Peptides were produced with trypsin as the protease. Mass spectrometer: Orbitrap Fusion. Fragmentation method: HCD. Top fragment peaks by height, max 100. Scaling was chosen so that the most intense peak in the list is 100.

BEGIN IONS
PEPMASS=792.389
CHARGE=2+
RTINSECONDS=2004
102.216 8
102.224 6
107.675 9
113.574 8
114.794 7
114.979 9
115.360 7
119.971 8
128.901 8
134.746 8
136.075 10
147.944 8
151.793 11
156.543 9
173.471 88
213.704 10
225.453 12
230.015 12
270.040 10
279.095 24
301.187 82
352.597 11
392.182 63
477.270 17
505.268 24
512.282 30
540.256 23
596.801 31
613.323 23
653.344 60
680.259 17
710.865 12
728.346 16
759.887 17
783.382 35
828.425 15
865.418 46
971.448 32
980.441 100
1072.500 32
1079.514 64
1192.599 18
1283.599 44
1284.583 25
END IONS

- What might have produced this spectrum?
  YDLLVDHDTPNPGK - 99%

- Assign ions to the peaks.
  * 980.44 = y9
* 301.19 = y3
* 1079.51 = y10
* 392.18 = b3
* 653.34 = y12(2+)
* 865.42 = y8
* 1283.60 = b11
* 783.38 = parent-H2O(2+)
* 971.45 = b8
* 1072.50 = b9
* 596.80 = y11(2+)
* 512.28 = y5
* 505.27 = b4
* 279.10 = b2
* 540.26 = y10(2+)
* 613.32 = y6
* 1192.60 = y11
* 477.27 = a4
* 728.35 = y7
* 710.87 = y13(2+)
* 136.08 = imm Y